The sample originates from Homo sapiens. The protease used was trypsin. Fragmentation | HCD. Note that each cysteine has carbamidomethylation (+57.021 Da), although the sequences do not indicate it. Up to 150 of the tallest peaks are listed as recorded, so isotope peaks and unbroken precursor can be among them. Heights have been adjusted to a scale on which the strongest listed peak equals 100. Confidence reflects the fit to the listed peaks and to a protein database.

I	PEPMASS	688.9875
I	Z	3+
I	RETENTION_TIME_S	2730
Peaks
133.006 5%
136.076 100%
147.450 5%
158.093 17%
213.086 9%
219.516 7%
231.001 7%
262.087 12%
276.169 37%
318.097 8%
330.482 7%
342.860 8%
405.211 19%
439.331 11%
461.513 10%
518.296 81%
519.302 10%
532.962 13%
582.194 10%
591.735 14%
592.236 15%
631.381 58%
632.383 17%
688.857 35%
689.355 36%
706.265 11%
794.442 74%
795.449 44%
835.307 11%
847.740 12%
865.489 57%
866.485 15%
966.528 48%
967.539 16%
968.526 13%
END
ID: NAM[Oxidation]NMQETYTAYLIETR
Match confidence: about even
Other possibilities: NAMNM[Oxidation]QETYTAYLIETR (about even)
Too few site-determining ions to place the modification firmly.
Taxon: Homo sapiens
Measured neutral mass: 2063.941 Da
Ions assigned (first sequence): immonium Y 136.076; a2+ 158.093; int M[Oxidation]N 262.087; y2+ 276.169; y3+ 405.211; y4+ 518.296; y4+ M+1 519.302; y5+ 631.381; y5+ M+1 632.383; b6+ 706.265; y6+ 794.442; y6+ M+1 795.449; b7+ 835.307; y7+ 865.489; y7+ M+1 866.485; y8+ 966.528; y8+ M+1 967.539